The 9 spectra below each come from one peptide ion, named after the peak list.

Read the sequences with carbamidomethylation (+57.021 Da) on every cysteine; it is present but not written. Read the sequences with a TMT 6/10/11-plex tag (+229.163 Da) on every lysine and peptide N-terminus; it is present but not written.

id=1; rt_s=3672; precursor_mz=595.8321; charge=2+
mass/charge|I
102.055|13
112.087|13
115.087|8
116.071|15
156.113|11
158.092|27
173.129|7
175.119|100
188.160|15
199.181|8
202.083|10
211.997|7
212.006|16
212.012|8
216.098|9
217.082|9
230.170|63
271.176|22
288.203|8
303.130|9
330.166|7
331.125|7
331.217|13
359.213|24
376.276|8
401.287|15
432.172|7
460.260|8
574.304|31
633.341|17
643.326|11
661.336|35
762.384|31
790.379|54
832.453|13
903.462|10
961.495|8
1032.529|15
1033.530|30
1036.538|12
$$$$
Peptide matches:
#1 ETNSELLR (very strong, 99%)
Matched intensity: 77% | Cleavages seen: 7 of 7 | Neutral mass: 1189.650 Da | Order not shown by the fragments: none
Matched peaks:
y1	175.119
intact tag	230.170
b5	790.379
b4	661.336
b3	574.304
a5	762.384
y1-NH3	158.092
b1	359.213
y2-NH3	271.176
a4	633.341
y3	401.287
y7	832.453
imm R-NH3	112.087
a1	331.217
imm E	102.055
b4-H2O	643.326
internal-NS	202.083
b6	903.462
internal-SE	217.082
internal-TN	216.098
internal-TNS	303.130
b2	460.260
y2	288.203
internal-NSE	331.125
internal-SEL	330.166
internal-TNSE	432.172

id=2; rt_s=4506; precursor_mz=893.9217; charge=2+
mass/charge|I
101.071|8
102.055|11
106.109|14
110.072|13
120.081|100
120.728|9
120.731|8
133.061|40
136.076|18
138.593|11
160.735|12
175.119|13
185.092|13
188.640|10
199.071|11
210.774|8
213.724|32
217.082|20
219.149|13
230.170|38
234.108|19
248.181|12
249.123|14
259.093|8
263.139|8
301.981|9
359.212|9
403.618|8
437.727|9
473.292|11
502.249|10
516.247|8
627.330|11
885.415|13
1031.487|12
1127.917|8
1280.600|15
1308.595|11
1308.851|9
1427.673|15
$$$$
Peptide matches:
#1 EREEEEFEFVTN (strong, 90%)
Matched intensity: 43% | Cleavages seen: 4 of 11 | Protein's organism: Drosophila melanogaster | Neutral mass: 1785.829 Da | Order not shown by the fragments: R2-E6, F7-V10
Matched peaks:
imm F	120.081
y1	133.061
intact tag	230.170
y2-NH3	217.082
y2	234.108
b6	1031.487
imm E	102.055
b3-NH3	627.330
b1	359.212
b6++	516.247

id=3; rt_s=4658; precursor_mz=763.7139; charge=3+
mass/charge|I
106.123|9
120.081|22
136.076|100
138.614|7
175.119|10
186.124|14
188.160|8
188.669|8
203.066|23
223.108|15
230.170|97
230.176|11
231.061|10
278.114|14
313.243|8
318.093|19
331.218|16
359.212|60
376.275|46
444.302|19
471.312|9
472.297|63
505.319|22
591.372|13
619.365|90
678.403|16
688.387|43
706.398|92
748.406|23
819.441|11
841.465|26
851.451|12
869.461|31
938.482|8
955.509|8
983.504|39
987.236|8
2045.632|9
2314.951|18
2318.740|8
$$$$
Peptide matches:
#1 ELFSYNVSDDAAENEK (very strong, 99%)
Matched intensity: 86% | Cleavages seen: 10 of 15 | Protein's organism: Drosophila melanogaster | Neutral mass: 2288.120 Da | Order not shown by the fragments: V7-A11, E13-N14
Matched peaks:
imm Y	136.076
intact tag	230.170
b4	706.398
b3	619.365
b2	472.297
b1	359.212
y1	376.275
b4-H2O	688.387
b6	983.504
b5	869.461
a5	841.465
internal-SD	203.066
y4	748.406
imm F	120.081
y2	505.319
a2	444.302
internal-SDD	318.093
a1	331.218
a4	678.403
internal-YN	278.114
a3	591.372
b5-H2O	851.451
y5	819.441
internal-DD	231.061
a6	955.509

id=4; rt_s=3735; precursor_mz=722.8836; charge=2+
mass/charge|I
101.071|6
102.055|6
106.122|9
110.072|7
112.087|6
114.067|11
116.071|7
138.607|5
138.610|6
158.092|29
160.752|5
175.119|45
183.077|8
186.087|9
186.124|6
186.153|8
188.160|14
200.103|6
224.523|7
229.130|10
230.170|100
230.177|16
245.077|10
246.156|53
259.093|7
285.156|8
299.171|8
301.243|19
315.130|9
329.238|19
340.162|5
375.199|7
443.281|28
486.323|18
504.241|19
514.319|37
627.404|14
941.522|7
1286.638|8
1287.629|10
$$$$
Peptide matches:
#1 VNALQADEEAR (very strong, 99%)
Matched intensity: 77% | Cleavages seen: 8 of 10 | Protein's organism: Drosophila melanogaster | Neutral mass: 1443.753 Da | Order not shown by the fragments: Q5-D7
Matched peaks:
intact tag	230.170
y2	246.156
y1	175.119
b3	514.319
y1-NH3	158.092
b2	443.281
b1	329.238
a1	301.243
y4	504.241
a3	486.323
b4	627.404
y2-NH3	229.130
internal-DE	245.077
internal-NA	186.087
internal-QAD	315.130
internal-NAL	299.171
b7	941.522
internal-EE	259.093
y3	375.199
imm R-NH3	112.087
imm Q	101.071
imm E	102.055
internal-QA	200.103

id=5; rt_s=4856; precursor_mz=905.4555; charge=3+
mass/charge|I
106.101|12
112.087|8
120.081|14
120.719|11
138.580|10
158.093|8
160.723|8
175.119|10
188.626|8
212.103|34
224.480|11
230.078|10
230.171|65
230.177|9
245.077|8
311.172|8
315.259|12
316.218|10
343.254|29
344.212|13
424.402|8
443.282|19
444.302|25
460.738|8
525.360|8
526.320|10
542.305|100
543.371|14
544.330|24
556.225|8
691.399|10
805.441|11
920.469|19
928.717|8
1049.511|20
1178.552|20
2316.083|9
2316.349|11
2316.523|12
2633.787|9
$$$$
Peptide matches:
#1 NVTFNDEEIVINPEDVDPNVGR (strong, 90%)
Matched intensity: 66% | Cleavages seen: 10 of 21 | Protein's organism: Drosophila melanogaster | Neutral mass: 2713.345 Da | Order not shown by the fragments: I9-D17, P18-G21
Matched peaks:
y5	542.305
intact tag	230.171
internal-NP	212.103
b3	544.330
b7	1049.511
b8	1178.552
b6	920.469
b2	443.282
imm F	120.081
b1	344.212
b5	805.441
b4	691.399
y1	175.119
a1	316.218
internal-ND	230.078
b3-H2O	526.320
internal-PEDVD	556.225
internal-PNV	311.172
y1-NH3	158.093
internal-DE	245.077
imm R-NH3	112.087

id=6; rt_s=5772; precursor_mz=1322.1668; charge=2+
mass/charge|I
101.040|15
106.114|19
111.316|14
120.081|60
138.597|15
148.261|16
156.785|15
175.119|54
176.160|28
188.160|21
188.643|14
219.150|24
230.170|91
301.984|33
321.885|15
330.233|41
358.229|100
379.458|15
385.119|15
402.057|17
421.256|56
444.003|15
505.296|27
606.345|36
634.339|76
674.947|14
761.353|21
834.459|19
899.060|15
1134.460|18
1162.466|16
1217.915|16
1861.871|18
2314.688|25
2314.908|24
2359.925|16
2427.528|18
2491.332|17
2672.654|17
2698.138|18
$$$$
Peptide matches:
#1 QFELSNEAVAAAFSGNLEDFVR (strong, 90%)
Matched intensity: 51% | Cleavages seen: 6 of 21 | Protein's organism: Drosophila melanogaster | Neutral mass: 2642.319 Da | Order not shown by the fragments: L4-S5, N6-D19, F20-V21
Matched peaks:
b1	358.229
intact tag	230.170
b3	634.339
imm F	120.081
y3	421.256
y1	175.119
a1	330.233
a3	606.345
b2	505.296
b5	834.459

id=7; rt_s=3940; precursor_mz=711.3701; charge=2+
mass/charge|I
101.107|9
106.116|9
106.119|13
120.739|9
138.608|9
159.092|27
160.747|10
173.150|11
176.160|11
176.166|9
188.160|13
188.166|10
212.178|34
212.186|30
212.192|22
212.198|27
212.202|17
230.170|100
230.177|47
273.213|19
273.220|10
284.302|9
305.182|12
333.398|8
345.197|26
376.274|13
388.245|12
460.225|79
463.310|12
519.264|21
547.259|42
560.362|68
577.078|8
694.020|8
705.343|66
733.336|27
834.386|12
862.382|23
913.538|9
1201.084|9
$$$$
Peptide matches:
#1 DDSWEPSK (very strong, 99%)
Matched intensity: 57% | Cleavages seen: 7 of 7 | Neutral mass: 1420.726 Da | Order not shown by the fragments: none
Matched peaks:
intact tag	230.170
b2	460.225
y3	560.362
a4	705.343
b3	547.259
b4	733.336
imm W	159.092
b1	345.197
b5	862.382
a3	519.264
y1	376.274
a5	834.386
y2	463.310

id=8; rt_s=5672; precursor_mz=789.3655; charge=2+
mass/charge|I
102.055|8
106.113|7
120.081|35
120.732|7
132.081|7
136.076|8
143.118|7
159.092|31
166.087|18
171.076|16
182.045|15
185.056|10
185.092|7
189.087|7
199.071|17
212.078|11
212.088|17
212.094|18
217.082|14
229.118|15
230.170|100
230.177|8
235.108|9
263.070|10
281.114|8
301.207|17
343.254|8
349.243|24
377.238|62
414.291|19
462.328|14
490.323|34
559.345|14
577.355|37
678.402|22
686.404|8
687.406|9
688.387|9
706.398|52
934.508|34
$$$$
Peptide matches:
#1 FLSELDM(ox)TDDF (very strong, 99%)
Matched intensity: 69% | Cleavages seen: 7 of 10 | Protein's organism: Drosophila melanogaster | Neutral mass: 1576.716 Da | Order not shown by the fragments: L5-D6, M7-D9
Matched peaks:
intact tag	230.170
b1	377.238
b4	706.398
b3	577.355
imm F	120.081
b2	490.323
b6	934.508
a1	349.243
a4	678.402
y1	166.087
internal-SE-H2O	199.071
internal-LD	229.118
a2	462.328
internal-SE	217.082
b3-H2O	559.345
internal-DM(ox)	263.070
b4-H2O	688.387
y2	281.114
imm E	102.055
internal-SE-CO	189.087

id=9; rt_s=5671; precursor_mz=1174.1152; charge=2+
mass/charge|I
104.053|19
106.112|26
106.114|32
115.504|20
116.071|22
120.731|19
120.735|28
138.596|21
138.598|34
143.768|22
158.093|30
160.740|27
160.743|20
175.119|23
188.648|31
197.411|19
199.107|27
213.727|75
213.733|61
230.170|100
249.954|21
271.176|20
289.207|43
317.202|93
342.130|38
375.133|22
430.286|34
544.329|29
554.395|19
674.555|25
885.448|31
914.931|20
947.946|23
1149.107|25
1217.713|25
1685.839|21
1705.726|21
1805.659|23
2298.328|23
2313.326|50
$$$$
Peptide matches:
#1 SLNPEDMDQLISISGMVIR (strong, 90%)
Matched intensity: 38% | Cleavages seen: 5 of 18 | Protein's organism: Drosophila melanogaster | Neutral mass: 2346.216 Da | Order not shown by the fragments: P4-D6, M7-I18
Matched peaks:
intact tag	230.170
b1	317.202
a1	289.207
internal-PED	342.130
b2	430.286
b6	885.448
y1-NH3	158.093
b3	544.329
y1	175.119
internal-MDQ	375.133
y2-NH3	271.176
imm M	104.053

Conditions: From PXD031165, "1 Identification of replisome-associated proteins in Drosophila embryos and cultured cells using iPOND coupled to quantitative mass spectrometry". Source organism: Drosophila melanogaster. Recorded for this sample: material: whole embryos; time: 3-5 h after egg laying (post-MZT); extract: iPOND streptavidin pull-down of EdU-labelled nascent chromatin; multiplexed conditions: EdU pulse and thymidine chase replicates. The peptides result from digestion with trypsin. Ions fragmented via HCD.